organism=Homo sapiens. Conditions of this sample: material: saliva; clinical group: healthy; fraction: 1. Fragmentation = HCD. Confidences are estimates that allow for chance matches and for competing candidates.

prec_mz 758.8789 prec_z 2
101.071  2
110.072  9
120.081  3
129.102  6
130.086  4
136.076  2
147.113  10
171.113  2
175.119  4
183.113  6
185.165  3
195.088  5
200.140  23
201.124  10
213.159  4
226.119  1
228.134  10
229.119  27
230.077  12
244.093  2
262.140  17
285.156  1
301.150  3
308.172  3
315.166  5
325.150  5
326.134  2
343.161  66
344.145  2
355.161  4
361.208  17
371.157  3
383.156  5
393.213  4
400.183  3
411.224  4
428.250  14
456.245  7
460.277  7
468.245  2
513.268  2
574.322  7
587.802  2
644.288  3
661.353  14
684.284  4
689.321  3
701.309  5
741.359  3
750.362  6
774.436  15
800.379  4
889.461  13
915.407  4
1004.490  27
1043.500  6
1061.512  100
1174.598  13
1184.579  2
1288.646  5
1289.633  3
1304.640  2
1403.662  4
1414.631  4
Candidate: LDNLGN(+0.98)DLSNVVDK [very high]
Modifications: deamidation on N6
Bonds covered: 13 of 13
Order taken from the database: none
Peaks accounted for:
129.102,y1-H2O
130.086,y1-NH3
147.113,y1
171.113,internal-LG
200.140,internal-NL-CO
201.124,a2
228.134,internal-NL
229.119,b2
230.077,internal-DN
262.140,y2
285.156,internal-NLG
301.150,internal-SNV
315.166,a3
325.150,b3-H2O
326.134,b3-NH3
343.161,b3
344.145,internal-N(+0.98)DL
361.208,y3
400.183,internal-DNLG
428.250,a4
456.245,b4
460.277,y4
513.268,b5
574.322,y5
587.802,y11 2+
661.353,y6
750.362,precursor-NH3 2+
774.436,y7
889.461,y8
1004.490,y9
1043.500,y10-H2O
1061.512,y10
1174.598,y11
1288.646,y12
1403.662,y13